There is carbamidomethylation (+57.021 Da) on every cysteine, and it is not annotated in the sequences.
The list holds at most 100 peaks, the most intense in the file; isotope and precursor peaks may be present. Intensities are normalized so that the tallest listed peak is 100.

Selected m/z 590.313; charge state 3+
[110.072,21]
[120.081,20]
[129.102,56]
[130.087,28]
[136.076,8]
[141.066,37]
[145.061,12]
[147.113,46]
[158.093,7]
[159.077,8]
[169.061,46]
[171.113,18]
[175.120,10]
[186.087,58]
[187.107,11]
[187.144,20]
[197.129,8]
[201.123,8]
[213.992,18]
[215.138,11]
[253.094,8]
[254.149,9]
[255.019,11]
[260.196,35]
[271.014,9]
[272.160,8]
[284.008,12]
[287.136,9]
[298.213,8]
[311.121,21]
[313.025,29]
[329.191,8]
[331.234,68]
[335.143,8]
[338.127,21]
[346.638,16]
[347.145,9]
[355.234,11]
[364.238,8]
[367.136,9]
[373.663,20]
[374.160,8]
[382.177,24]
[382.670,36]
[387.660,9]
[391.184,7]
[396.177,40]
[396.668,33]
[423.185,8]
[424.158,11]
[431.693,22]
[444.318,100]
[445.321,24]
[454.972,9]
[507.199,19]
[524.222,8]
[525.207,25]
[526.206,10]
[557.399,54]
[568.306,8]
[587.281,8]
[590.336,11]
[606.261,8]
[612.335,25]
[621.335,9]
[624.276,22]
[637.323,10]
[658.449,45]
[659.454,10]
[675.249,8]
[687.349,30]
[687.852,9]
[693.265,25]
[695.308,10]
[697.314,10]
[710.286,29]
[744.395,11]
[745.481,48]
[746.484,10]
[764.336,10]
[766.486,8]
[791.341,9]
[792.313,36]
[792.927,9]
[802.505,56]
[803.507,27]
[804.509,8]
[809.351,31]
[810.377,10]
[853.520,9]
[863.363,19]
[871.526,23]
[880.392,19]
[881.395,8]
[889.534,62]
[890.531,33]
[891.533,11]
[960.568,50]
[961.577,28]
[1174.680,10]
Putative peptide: ANTGNHDVASGSTILALK - 0.99
Protein: Complement C1q tumor necrosis factor-related protein 2 (C1QTNF2, Q9BXJ5)
Position in protein: 225-242
Species: Homo sapiens
Neutral mass: 1767.917 Da
Order not shown by the fragments: A1-N2, G4-D7
Annotation:
* 444.318 = y(4)
* 331.234 = y(3)
* 889.534 = y(9)
* 186.087 = b(2)
* 129.102 = y(1)-H2O
* 802.505 = y(8)
* 557.399 = y(5)
* 960.568 = y(10)
* 745.481 = y(7)
* 169.061 = b(2)-NH3
* 147.113 = y(1)
* 658.449 = y(6)
* 396.177 = b(8)-H2O 2+
* 141.066 = int TG-H2O
* 260.196 = y(2)
* 396.668 = b(8)-NH3 2+
* 890.531 = y(9) isotope
* 809.351 = b(8)
* 710.286 = b(7)
* 130.087 = y(1)-NH3
* 961.577 = y(10) isotope
* 803.507 = y(8) isotope
* 693.265 = b(7)-NH3
* 445.321 = y(4) isotope
* 871.526 = y(9)-H2O
* 431.693 = b(9)-H2O 2+
* 110.072 = imm(H)
* 187.144 = int TI-CO
* 880.392 = b(9)
* 863.363 = b(9)-NH3
* 171.113 = int VA
* 346.638 = b(7)-H2O 2+
* 145.061 = int SG
* 891.533 = y(9) 2nd isotope
* 215.138 = int TI
* 424.158 = int GNHD
* 659.454 = y(6) isotope
* 746.484 = y(7) isotope
* 287.136 = b(3)
* 791.341 = b(8)-H2O
* 367.136 = int NHD
* 881.395 = b(9) isotope
* 159.077 = int TG
* 804.509 = y(8) 2nd isotope
* 298.213 = int ILA
* 364.238 = y(7)-H2O 2+
* 197.129 = int TI-H2O
* 253.094 = int HD
* 158.093 = a(2)

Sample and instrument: This one is from Homo sapiens. Dissociation method: HCD.